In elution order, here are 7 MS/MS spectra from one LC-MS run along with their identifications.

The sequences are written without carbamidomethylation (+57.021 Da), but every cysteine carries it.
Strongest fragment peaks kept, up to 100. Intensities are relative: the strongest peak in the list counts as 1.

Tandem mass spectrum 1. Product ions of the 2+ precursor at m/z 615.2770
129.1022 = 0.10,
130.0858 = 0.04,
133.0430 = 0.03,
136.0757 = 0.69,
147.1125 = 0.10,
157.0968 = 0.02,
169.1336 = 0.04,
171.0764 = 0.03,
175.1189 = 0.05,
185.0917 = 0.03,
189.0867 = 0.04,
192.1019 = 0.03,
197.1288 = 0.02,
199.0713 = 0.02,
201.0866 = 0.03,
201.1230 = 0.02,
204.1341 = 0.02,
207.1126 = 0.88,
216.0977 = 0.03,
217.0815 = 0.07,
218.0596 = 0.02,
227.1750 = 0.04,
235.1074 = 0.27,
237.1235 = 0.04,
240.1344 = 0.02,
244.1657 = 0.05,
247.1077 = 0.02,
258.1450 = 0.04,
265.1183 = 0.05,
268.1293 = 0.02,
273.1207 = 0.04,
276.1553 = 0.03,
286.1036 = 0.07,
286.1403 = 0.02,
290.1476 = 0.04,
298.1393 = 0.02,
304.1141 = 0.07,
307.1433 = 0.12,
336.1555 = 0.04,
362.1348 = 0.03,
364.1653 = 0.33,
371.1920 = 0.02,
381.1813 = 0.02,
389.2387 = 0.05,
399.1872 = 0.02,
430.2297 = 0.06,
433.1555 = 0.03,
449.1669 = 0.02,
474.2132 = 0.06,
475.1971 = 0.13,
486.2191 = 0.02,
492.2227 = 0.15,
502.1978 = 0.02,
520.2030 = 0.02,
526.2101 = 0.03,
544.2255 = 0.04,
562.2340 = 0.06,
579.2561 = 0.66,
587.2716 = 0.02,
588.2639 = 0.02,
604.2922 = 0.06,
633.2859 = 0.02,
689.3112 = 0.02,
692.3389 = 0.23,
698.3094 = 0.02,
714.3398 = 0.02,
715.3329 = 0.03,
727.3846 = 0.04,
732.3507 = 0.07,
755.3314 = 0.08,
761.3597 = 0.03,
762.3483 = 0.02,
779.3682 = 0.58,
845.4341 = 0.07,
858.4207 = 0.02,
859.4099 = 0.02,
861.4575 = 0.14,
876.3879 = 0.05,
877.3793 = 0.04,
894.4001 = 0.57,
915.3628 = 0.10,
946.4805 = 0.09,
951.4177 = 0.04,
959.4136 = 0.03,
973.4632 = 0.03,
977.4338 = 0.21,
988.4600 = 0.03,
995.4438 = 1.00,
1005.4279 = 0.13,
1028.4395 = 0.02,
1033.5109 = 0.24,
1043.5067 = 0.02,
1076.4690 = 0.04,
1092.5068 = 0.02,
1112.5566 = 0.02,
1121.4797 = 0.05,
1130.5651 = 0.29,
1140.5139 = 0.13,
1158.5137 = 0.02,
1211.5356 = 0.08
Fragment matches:
| m/z | ion |
|---|---|
| 147.11 | y1 +K |
| 307.14 | y2 +C |
| 364.17 | y3 +G |
| 492.22 | y4 +Q |
| 579.26 | y5 +S |
| 692.34 | y6 +L |
| 779.37 | y7 +S |
| 894.40 | y8 +D |
| 995.44 | y9 +T |
| 1158.51 | y10 +Y |
| 235.11 | b2 +AY |
| 336.16 | b3 +T |
| 129.10 | y1-H2O |
| 130.09 | y1-NH3 |
| 474.21 | y4-H2O |
| 475.20 | y4-NH3 |
| 562.23 | y5-NH3 |
| 761.36 | y7-H2O |
| 762.35 | y7-NH3 |
| 381.18 | y7-H2O 2+ |
| 876.39 | y8-H2O |
| 877.38 | y8-NH3 |
| 977.43 | y9-H2O |
| 520.20 | b5-H2O |
| 633.29 | b6-H2O |
| 207.11 | a2 |
| 189.09 | TD-CO internal |
| 199.07 | TD-H2O internal |
| 201.12 | SL internal |
| 216.10 | SQ internal |
| 217.08 | TD internal |
| 218.06 | GC internal |
| 237.12 | YT-CO internal |
| 247.11 | YT-H2O internal |
| 265.12 | YT internal |
| 273.12 | SQG internal |
| 286.10 | TDS-H2O internal |
| 304.11 | TDS internal |
| 133.04 | C(cam) immonium |
| 136.08 | Y immonium |
Peptide candidates:
* AYTDSLSQGCK	very strong, 99%
Neutral mass: 1228.539 Da
Another precursor seems to contribute: VPSTLQQEAEK, charge 2, m/z 615.32; its peaks: b2 197.13, y2 276.16, y5 604.29, y6 732.35, y7 845.43, y8 946.48, y9 1033.51, y10 1130.57

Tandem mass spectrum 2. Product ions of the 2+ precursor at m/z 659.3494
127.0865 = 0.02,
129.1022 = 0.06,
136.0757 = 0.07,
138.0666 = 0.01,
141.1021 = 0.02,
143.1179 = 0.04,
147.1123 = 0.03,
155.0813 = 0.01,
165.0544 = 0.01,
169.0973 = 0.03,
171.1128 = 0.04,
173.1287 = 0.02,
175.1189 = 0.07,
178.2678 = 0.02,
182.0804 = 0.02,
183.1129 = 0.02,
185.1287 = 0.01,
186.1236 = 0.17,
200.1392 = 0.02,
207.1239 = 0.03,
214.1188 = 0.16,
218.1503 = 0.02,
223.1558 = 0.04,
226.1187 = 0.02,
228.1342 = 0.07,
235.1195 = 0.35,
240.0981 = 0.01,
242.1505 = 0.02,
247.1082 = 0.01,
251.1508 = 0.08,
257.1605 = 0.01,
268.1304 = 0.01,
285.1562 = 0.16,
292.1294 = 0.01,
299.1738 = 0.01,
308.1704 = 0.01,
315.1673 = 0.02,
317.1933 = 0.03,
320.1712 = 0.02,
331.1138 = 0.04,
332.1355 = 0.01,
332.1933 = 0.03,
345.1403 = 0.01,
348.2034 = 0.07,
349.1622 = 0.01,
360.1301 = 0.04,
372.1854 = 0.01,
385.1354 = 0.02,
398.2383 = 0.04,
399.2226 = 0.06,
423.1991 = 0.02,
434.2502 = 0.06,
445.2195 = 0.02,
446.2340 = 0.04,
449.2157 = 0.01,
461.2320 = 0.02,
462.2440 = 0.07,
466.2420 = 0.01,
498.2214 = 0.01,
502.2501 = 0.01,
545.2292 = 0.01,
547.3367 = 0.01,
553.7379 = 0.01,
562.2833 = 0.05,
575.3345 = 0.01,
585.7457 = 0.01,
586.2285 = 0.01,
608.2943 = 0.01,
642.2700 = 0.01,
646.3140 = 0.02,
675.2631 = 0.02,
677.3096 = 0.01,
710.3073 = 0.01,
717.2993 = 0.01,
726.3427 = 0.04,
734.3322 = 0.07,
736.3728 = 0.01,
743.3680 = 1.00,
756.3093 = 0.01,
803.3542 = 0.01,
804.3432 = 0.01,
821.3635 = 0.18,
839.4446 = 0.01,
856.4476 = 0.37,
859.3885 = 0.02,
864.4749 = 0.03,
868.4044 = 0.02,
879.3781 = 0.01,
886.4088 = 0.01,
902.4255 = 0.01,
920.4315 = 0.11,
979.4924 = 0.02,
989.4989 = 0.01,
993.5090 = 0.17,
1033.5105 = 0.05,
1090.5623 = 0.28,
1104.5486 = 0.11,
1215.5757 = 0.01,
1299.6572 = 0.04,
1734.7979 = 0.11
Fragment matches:
| m/z | ion |
|---|---|
| 175.12 | y1 +R |
| 317.19 | y3 +AA |
| 446.23 | y4 +E |
| 646.31 | y6 +AE |
| 743.37 | y7 +P |
| 372.19 | y7 2+ |
| 856.45 | y8 +L |
| 993.51 | y9 +H |
| 1090.56 | y10 +P |
| 228.13 | b2 +IN |
| 462.24 | b4 +PH |
| 575.33 | b5 +L |
| 726.34 | y7-NH3 |
| 445.22 | b4-NH3 |
| 200.14 | a2 |
| 434.25 | a4 |
| 547.34 | a5 |
| 141.10 | PA-CO internal |
| 169.10 | PA internal |
| 207.12 | PH-CO internal |
| 223.16 | HL-CO internal |
| 235.12 | PH internal |
| 251.15 | HL internal |
| 348.20 | PHL internal |
| 349.16 | NPH internal |
| 498.22 | PAEEA internal |
Peptide candidates:
* INPHLPAEEAAR	very strong, 99%
From protein: 6-phosphogluconolactonase (g.15493, A0A1B6H374)
Position in protein: 105-116
Neutral mass: 1316.684 Da
Another precursor seems to contribute: AVAVAGM[Oxidation]GPEPGDDQDKDKGNVYQR, charge 4, m/z 659.06; its peaks: b2 171.11, b3 242.15, y3 466.24, y6 736.37, y8 979.49, y15 1734.80

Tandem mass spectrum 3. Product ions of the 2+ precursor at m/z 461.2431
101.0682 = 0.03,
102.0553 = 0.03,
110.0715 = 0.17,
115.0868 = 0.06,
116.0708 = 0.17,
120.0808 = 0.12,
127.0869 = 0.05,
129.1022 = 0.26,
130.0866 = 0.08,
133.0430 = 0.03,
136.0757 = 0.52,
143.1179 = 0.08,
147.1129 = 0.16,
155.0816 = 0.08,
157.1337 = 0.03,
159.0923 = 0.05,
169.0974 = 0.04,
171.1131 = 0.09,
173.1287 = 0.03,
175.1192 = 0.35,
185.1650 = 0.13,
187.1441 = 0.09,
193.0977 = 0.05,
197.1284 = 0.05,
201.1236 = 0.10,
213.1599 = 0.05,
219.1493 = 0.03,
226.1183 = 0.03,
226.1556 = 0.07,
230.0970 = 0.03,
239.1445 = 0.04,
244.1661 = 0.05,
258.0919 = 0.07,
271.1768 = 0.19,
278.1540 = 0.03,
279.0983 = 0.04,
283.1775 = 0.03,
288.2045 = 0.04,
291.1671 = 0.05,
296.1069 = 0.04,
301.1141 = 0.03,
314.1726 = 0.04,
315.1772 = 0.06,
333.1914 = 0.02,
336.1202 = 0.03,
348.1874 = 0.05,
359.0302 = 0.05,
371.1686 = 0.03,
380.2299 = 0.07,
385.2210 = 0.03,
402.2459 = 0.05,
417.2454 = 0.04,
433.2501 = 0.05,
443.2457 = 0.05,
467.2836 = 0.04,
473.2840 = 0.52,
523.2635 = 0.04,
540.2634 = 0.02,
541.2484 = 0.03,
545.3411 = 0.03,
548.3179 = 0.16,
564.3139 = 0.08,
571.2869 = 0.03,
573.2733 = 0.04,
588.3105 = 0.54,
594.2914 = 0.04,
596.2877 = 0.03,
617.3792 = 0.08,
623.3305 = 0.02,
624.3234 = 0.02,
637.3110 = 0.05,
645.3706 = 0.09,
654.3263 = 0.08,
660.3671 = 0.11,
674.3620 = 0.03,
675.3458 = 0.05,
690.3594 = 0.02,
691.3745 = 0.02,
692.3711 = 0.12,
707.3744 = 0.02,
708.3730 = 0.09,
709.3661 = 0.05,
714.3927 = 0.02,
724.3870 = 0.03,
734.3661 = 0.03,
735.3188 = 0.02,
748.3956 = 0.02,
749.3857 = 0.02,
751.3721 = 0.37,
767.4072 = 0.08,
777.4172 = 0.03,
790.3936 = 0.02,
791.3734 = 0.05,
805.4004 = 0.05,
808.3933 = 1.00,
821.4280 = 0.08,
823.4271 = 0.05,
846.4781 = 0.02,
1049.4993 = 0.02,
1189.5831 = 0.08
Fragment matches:
| m/z | ion |
|---|---|
| 175.12 | y1 +R |
| 288.20 | y2 +L |
| 402.25 | y3 +N |
| 473.28 | y4 +A |
| 588.31 | y5 +D |
| 751.37 | y6 +Y |
| 808.39 | y7 +G |
| 171.11 | b2 +LG |
| 271.18 | y2-NH3 |
| 385.22 | y3-NH3 |
| 571.29 | y5-NH3 |
| 791.37 | y7-NH3 |
| 143.12 | a2 |
| 279.10 | YD internal |
| 301.11 | DAN internal |
| 336.12 | GYD internal |
| 136.08 | Y immonium |
Peptide candidates:
* LGYDANLR	very strong, 99%
Neutral mass: 920.472 Da

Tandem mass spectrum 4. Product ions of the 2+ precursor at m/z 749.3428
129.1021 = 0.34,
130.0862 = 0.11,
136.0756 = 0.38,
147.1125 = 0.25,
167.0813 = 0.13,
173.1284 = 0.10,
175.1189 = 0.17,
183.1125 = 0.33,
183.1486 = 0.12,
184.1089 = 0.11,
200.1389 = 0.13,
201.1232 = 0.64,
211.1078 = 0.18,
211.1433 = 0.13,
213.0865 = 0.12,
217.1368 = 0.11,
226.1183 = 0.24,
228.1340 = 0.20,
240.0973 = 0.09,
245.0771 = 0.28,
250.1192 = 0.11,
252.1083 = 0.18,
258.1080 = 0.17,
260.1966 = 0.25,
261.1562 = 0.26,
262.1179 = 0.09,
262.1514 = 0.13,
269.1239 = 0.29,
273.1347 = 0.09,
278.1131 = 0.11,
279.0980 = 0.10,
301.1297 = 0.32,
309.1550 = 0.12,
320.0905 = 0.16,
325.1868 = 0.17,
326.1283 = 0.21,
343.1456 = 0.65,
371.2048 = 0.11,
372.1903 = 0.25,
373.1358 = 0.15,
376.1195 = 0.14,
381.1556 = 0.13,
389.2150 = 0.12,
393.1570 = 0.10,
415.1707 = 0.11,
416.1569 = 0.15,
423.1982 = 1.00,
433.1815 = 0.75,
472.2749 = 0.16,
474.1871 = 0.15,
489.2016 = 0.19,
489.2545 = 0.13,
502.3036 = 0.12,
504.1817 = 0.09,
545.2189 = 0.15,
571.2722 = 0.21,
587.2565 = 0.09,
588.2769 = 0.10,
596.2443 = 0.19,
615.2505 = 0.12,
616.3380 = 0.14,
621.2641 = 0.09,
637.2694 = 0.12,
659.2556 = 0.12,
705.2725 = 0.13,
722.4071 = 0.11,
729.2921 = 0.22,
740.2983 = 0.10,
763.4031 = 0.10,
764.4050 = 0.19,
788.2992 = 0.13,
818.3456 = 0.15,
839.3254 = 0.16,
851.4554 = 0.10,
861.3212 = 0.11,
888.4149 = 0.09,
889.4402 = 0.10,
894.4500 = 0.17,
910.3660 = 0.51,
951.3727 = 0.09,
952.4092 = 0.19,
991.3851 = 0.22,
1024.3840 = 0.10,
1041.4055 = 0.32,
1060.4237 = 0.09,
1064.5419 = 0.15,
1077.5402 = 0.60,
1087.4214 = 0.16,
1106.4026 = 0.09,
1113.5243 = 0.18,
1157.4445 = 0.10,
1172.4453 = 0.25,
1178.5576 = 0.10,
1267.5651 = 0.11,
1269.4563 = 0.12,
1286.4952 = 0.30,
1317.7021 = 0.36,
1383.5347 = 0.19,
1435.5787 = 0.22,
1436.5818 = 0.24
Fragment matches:
| m/z | ion |
|---|---|
| 147.11 | y1 +K |
| 260.20 | y2 +L |
| 722.41 | y6 |
| 851.46 | y7 +E |
| 1077.54 | y9 +PE |
| 320.09 | b3 +GDM[Oxidation] |
| 129.10 | y1-H2O |
| 130.09 | y1-NH3 |
| 136.08 | Y immonium |
Peptide candidates:
* GDM[Oxidation]TPEEGYELLK	strong, 90%
Neutral mass: 1496.671 Da
Another precursor seems to contribute: EVDEQMFNIQNK, charge 2, m/z 747.85; its peaks: y2 261.16, y3 389.22, y5 616.34, y6 763.40, y7 894.45

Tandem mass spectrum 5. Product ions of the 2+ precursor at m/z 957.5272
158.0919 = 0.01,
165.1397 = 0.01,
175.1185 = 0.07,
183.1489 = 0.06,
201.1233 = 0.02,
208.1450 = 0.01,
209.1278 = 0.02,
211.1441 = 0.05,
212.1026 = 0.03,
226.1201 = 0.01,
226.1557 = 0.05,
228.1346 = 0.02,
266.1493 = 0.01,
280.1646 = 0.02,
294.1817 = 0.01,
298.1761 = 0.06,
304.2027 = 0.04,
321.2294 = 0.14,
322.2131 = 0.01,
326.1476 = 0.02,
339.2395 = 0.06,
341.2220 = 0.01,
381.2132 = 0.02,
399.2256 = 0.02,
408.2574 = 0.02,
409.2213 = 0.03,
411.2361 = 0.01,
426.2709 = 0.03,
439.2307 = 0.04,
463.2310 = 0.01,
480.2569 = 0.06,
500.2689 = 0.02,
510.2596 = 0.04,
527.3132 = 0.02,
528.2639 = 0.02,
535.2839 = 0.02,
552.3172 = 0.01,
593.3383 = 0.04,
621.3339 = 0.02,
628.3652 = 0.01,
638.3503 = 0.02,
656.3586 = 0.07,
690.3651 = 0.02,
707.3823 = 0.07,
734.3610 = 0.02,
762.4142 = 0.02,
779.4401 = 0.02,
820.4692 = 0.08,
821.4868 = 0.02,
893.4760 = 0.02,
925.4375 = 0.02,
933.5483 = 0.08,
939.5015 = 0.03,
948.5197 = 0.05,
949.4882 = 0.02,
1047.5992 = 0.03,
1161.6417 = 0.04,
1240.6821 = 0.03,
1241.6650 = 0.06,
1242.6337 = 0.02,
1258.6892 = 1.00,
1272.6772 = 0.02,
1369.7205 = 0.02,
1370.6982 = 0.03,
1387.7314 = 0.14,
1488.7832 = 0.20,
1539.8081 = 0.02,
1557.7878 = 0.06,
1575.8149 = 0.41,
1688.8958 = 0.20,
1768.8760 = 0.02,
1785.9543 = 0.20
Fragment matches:
| m/z | ion |
|---|---|
| 175.12 | y1 +R |
| 409.22 | y3 +SF |
| 480.26 | y4 +A |
| 593.34 | y5 +I |
| 707.38 | y6 +N |
| 820.47 | y7 +L |
| 933.55 | y8 +L |
| 1047.60 | y9 +N |
| 1161.64 | y10 +N |
| 1258.69 | y11 +P |
| 1387.73 | y12 +E |
| 1488.78 | y13 +T |
| 1575.81 | y14 +S |
| 1688.90 | y15 +L |
| 1785.95 | y16 +P |
| 893.48 | y16 2+ |
| 226.16 | b2 +KP |
| 339.24 | b3 +L |
| 426.27 | b4 +S |
| 527.31 | b5 +T |
| 656.36 | b6 +E |
| 158.09 | y1-NH3 |
| 463.23 | y4-NH3 |
| 690.37 | y6-NH3 |
| 1240.68 | y11-H2O |
| 1241.67 | y11-NH3 |
| 621.33 | y11-NH3 2+ |
| 1369.72 | y12-H2O |
| 1370.70 | y12-NH3 |
| 1557.79 | y14-H2O |
| 208.15 | b2-H2O |
| 209.13 | b2-NH3 |
| 321.23 | b3-H2O |
| 322.21 | b3-NH3 |
| 408.26 | b4-H2O |
| 638.35 | b6-H2O |
| 628.37 | a6 |
| 948.52 | parent-H2O 2+ |
| 183.15 | PL-CO internal |
| 201.12 | LS internal |
| 211.14 | PL internal |
| 212.10 | PN internal |
| 228.13 | NL internal |
| 280.16 | PLS-H2O internal |
| 298.18 | PLS internal |
| 326.15 | PNN internal |
| 399.23 | PLST internal |
| 439.23 | PNNL internal |
| 528.26 | PLSTE internal |
| 552.32 | PNNLL internal |
Peptide candidates:
* KPLSTEPNNLLNIASFR	very strong, 99%
From protein: Large ribosomal subunit protein eL28 (g.9411, A0A1B6EMQ6)
Position in protein: 25-41
Neutral mass: 1913.040 Da

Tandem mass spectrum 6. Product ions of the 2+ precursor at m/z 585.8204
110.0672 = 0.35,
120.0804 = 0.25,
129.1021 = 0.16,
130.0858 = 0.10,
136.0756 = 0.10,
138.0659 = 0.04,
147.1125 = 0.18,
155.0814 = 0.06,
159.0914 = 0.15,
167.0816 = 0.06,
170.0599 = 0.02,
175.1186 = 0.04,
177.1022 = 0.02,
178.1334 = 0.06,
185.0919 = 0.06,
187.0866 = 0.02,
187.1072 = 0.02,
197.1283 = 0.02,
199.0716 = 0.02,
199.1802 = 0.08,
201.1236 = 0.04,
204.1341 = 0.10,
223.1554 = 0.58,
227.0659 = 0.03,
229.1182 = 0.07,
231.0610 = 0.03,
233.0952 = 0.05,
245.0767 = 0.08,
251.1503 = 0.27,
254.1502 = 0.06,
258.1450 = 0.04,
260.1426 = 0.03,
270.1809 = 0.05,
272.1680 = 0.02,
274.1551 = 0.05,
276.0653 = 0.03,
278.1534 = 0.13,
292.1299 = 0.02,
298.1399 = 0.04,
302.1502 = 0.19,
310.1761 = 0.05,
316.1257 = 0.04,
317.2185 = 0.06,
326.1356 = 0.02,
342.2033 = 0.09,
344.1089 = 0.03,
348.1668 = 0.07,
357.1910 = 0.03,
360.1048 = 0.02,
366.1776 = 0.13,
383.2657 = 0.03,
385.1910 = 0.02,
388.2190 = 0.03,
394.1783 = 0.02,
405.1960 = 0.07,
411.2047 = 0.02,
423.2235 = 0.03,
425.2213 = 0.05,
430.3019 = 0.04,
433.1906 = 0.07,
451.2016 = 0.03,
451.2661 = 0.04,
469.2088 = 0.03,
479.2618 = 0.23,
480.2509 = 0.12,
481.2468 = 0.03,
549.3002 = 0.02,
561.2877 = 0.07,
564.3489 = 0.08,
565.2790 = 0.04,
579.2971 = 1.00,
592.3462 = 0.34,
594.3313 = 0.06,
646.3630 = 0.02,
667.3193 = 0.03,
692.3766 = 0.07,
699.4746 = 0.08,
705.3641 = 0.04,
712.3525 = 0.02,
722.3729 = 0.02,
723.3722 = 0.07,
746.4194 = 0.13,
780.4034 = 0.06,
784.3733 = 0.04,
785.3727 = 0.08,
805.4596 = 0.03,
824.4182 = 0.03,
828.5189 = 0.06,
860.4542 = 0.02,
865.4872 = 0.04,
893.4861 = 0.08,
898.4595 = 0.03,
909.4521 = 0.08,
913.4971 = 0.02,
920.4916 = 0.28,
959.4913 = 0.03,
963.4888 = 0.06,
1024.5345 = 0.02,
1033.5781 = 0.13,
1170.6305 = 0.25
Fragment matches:
| m/z | ion |
|---|---|
| 147.11 | y1 +K |
| 278.15 | y2 +M |
| 425.22 | y3 +F |
| 579.30 | y5 +PG |
| 692.38 | y6 +I |
| 805.46 | y7 +L |
| 920.49 | y8 +D |
| 1033.58 | y9 +I |
| 251.15 | b2 +HI |
| 366.18 | b3 +D |
| 479.26 | b4 +L |
| 592.35 | b5 +I |
| 746.42 | b7 +PG |
| 893.49 | b8 +F |
| 1024.53 | b9 +M |
| 129.10 | y1-H2O |
| 130.09 | y1-NH3 |
| 260.14 | y2-H2O |
| 348.17 | b3-H2O |
| 223.16 | a2 |
| 451.27 | a4 |
| 564.35 | a5 |
| 865.49 | a8 |
| 1170.63 | parent |
| 155.08 | PG internal |
| 201.12 | ID-CO internal |
| 229.12 | ID internal |
| 302.15 | PGF internal |
| 342.20 | IDL internal |
| 433.19 | PGFM internal |
| 120.08 | F immonium |
Peptide candidates:
* HIDLIPGFMK	very strong, 99%
From protein: Protein FAM136A (g.19859, A0A1B6FK19)
Position in protein: 121-130
Neutral mass: 1169.626 Da
Another precursor seems to contribute: EDVELGVLIGK, charge 2, m/z 586.33; its peaks: y2 204.13, b2 245.08, y3 317.22, y4 430.30, y7 699.47, y8 828.52

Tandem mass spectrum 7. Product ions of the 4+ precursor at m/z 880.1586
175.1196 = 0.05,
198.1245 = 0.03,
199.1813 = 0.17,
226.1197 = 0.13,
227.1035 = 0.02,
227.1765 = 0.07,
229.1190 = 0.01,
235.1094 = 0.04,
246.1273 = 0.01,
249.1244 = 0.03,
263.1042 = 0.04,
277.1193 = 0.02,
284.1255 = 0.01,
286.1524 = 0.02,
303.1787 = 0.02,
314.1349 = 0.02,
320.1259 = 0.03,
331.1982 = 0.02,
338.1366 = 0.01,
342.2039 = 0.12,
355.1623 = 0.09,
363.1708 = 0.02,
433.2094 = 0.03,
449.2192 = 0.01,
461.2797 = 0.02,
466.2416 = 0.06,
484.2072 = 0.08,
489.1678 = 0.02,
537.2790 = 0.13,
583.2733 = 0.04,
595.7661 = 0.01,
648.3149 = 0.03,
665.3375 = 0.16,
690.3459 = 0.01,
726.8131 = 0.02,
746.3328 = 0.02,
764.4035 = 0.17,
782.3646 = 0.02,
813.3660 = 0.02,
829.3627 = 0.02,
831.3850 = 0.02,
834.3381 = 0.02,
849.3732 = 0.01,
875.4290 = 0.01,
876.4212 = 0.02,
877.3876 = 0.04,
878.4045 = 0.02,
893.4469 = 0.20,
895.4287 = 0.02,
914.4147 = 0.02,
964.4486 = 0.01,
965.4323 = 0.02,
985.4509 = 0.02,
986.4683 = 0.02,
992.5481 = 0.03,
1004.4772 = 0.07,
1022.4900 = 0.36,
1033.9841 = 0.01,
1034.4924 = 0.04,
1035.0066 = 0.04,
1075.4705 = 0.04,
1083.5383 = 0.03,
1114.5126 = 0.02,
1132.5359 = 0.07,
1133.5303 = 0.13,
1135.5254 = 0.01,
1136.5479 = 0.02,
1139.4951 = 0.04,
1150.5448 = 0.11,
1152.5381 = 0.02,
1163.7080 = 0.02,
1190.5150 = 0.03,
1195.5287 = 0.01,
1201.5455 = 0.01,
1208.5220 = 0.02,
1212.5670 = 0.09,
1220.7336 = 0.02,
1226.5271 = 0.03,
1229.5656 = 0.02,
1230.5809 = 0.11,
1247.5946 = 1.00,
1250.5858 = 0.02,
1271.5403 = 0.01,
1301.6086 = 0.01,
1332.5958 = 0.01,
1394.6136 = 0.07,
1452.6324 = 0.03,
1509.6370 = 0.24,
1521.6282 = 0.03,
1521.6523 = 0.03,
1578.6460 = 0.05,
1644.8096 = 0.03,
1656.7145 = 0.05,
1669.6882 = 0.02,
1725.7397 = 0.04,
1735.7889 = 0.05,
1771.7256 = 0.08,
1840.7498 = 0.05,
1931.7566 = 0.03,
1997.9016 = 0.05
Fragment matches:
| m/z | ion |
|---|---|
| 175.12 | y1 +R |
| 303.18 | y2 +Q |
| 466.24 | y3 +Y |
| 537.28 | y4 +A |
| 665.34 | y5 +Q |
| 764.40 | y6 +V |
| 893.45 | y7 +E |
| 1022.49 | y8 +E |
| 1150.54 | y9 +Q |
| 1247.59 | y10 +P |
| 1135.53 | y29 3+ |
| 227.18 | b2 +LI |
| 342.20 | b3 +D |
| 1301.61 | b12 |
| 1735.79 | b16 |
| 1997.90 | b18 +FD |
| 286.15 | y2-NH3 |
| 449.22 | y3-NH3 |
| 648.31 | y5-NH3 |
| 875.43 | y7-H2O |
| 876.42 | y7-NH3 |
| 1004.48 | y8-H2O |
| 1132.54 | y9-H2O |
| 1133.53 | y9-NH3 |
| 1230.58 | y10-NH3 |
| 199.18 | a2 |
| 198.12 | PQ-CO internal |
| 226.12 | PQ internal |
| 227.10 | PE internal |
| 229.12 | ID internal |
| 235.11 | AY internal |
| 263.10 | DF internal |
| 284.13 | GPE internal |
| 314.13 | PES internal |
| 320.13 | DFG internal |
| 355.16 | PQE internal |
| 433.21 | IDFG internal |
| 484.21 | PQEE internal |
| 583.27 | PQEEV internal |
Peptide candidates:
* LIDFGPESPHAHTAFDFDCLPQEEVQAYQR	very strong, 99%
Neutral mass: 3516.605 Da

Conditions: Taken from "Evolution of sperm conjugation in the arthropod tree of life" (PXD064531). Conditions of this sample: organism: Cuerna striata; material: spermatostyles (pooled from several males); extract: SDS-PAGE gel slice, in-gel tryptic digest; fraction: gel slice 4. Digestion was done with trypsin. The experiment used Orbitrap Fusion Lumos as its mass spectrometer.